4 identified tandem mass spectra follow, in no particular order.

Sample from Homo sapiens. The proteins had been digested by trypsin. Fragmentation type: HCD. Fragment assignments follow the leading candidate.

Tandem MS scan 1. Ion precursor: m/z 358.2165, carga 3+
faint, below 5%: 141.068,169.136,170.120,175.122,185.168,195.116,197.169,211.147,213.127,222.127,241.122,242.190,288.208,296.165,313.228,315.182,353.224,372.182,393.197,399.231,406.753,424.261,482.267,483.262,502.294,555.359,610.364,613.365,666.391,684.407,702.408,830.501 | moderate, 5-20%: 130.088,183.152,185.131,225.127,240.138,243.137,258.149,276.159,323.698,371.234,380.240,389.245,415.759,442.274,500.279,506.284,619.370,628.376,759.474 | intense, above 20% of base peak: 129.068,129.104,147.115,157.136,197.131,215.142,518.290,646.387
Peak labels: 147.115 y1 +K | 276.159 y2 +E | 389.245 y3 +L | 518.290 y4 +E | 646.387 y5 +K | 323.698 y5 2+ | 759.474 y6 +L | 380.240 y6 2+ | 415.759 y7 2+ +A | 243.137 b2 +EI | 555.359 b5 +ALK | 684.407 b6 +E | 129.104 y1-H2O | 130.088 y1-NH3 | 258.149 y2-H2O | 371.234 y3-H2O | 500.279 y4-H2O | 628.376 y5-H2O | 315.182 y5-NH3 2+ | 406.753 y7-H2O 2+ | 225.127 b2-H2O | 296.165 b3-H2O | 666.391 b6-H2O | 215.142 a2 | 157.136 IA-CO internal | 185.131 IA internal | 242.190 LK internal | 313.228 ALK internal | 372.182 ELE internal | 442.274 ALKE internal
Top candidate: EIALKELEK (confidence 0.99)
Error: +9.4 ppm | Bond coverage: 7 of 8 | Protein match: Butyrophilin subfamily 2 member A1 (BTN2A1, Q7KYR7) | Location: 291-299

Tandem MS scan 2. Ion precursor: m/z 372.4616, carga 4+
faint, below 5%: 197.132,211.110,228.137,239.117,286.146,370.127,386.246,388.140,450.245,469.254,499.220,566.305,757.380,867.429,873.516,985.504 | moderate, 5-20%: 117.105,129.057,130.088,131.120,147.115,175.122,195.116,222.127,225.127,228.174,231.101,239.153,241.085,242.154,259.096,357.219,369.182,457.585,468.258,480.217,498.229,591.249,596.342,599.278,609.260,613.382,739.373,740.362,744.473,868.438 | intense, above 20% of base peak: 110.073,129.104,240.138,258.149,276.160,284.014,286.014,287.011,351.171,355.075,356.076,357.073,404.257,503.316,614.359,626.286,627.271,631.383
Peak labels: 147.115 y1 +K | 276.160 y2 +E | 404.257 y3 +K | 631.383 y5 +QV | 744.473 y6 +L | 873.516 y7 +E | 566.305 y9 2+ +EE | 228.137 b2 +VQ | 129.104 y1-H2O | 130.088 y1-NH3 | 258.149 y2-H2O | 386.246 y3-H2O | 613.382 y5-H2O | 614.359 y5-NH3 | 211.110 b2-NH3 | 468.258 b4-NH3 | 357.219 VKE internal | 370.127 EEE-H2O internal | 388.140 EEE internal
Top candidate: VQKEEELQVKEK (confidence 0.99)
Error: +9.0 ppm | Bond coverage: 8 of 11 | Protein match: Butyrophilin subfamily 2 member A1 (BTN2A1, Q7KYR7) | Location: 302-313

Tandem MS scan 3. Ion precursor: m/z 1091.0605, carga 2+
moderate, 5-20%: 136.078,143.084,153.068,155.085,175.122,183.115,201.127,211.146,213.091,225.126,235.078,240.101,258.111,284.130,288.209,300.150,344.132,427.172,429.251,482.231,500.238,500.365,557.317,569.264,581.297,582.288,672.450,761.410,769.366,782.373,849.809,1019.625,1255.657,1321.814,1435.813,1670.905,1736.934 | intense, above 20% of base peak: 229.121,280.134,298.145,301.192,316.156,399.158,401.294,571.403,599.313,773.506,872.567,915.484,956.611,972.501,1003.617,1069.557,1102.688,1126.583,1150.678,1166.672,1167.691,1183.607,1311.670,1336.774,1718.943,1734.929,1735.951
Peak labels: 175.122 y1 +R | 288.209 y2 +I | 401.294 y3 +I | 500.365 y4 +V | 571.403 y5 +A | 672.450 y6 +T | 773.506 y7 +T | 872.567 y8 +V | 1003.617 y9 +M | 1150.678 y10 +F | 1435.813 y13 +DGL | 1718.943 y16 +PDA | 229.121 b2 +EV | 316.156 b3 +S | 298.145 b3-H2O | 201.127 a2 | 284.130 PDA internal | 399.158 PDAD internal | 569.264 PDADGL internal
Top candidate: EVSM(+15.99)PDADGLFMVTTAVIIR (confidence 0.85); or EVSMPDADGLFM(+15.99)VTTAVIIR (confidence 0.10)
These differ only in where the modification sits.
Error: +9.5 ppm | Bond coverage: 14 of 19 | Protein match: Butyrophilin subfamily 2 member A1 (BTN2A1, Q7KYR7) | Location: 191-210

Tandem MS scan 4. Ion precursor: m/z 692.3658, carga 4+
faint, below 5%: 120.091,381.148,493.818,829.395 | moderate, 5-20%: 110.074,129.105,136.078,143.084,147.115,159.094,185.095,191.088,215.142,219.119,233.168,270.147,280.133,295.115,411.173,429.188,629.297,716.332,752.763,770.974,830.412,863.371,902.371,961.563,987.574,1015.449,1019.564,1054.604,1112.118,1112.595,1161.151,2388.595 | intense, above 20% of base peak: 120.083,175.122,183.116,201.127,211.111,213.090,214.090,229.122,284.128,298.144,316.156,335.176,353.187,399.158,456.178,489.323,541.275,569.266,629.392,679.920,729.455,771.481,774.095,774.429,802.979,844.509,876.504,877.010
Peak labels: 175.122 y1 +R | 489.323 y4 +KSV | 493.818 y8 2+ | 629.392 y11 2+ +TAV | 679.920 y12 2+ +T | 729.455 y13 2+ +V | 802.979 y14 2+ +M(+15.99) | 876.504 y15 2+ +F | 961.563 y17 2+ +GL | 1054.604 y19 2+ +AD | 1112.118 y20 2+ +D | 774.095 y21 3+ +P | 229.122 b2 +EV | 316.156 b3 +S | 902.371 b9 | 1015.449 b10 +L | 770.974 y14-CH4SO 2+ | 844.509 y15-CH4SO 2+ | 211.111 b2-H2O | 298.144 b3-H2O | 429.188 b4-H2O | 201.127 a2 | 185.095 PD-CO internal | 213.090 PD internal | 284.128 PDA internal | 295.115 FM(+15.99) internal | 399.158 PDAD internal | 456.178 PDADG internal | 569.266 PDADGL internal | 120.083 Imm-F | 771.481 y14-CH4SO 2+ isotope | 774.429 y21 3+ isotope | 877.010 y15 2+ isotope
Top candidate: EVSMPDADGLFM(+15.99)VTTAVIIRDKSVR (confidence 0.99)
Error: +9.0 ppm | Bond coverage: 15 of 24 | Protein match: Butyrophilin subfamily 2 member A1 (BTN2A1, Q7KYR7) | Location: 191-215